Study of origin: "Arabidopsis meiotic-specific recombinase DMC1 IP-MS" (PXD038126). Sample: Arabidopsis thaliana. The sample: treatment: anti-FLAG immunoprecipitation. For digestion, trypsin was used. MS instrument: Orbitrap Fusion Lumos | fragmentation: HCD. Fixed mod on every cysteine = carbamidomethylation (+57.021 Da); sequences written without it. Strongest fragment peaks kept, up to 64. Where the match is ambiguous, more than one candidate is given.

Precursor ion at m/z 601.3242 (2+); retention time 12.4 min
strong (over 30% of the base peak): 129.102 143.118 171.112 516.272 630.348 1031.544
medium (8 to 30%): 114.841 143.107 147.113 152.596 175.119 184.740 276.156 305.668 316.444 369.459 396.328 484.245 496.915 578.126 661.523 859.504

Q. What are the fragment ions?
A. 143.118: a2, 630.348: y5, 1031.544: y9, 129.102: y1-H2O, 516.272: y9++, 171.112: b2, 276.156: y2, 484.245: int. PKEE, 147.113: y1

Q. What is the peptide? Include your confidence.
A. AVGDTKPKEEK - confident, 99%

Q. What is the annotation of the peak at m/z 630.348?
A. For m/z 630.348, the assignment is y5: the last 5 residues (PKEEK), charge 1+.

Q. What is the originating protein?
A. Uncharacterized protein (At5g53880, A0A178UMG1), residues 25 to 35.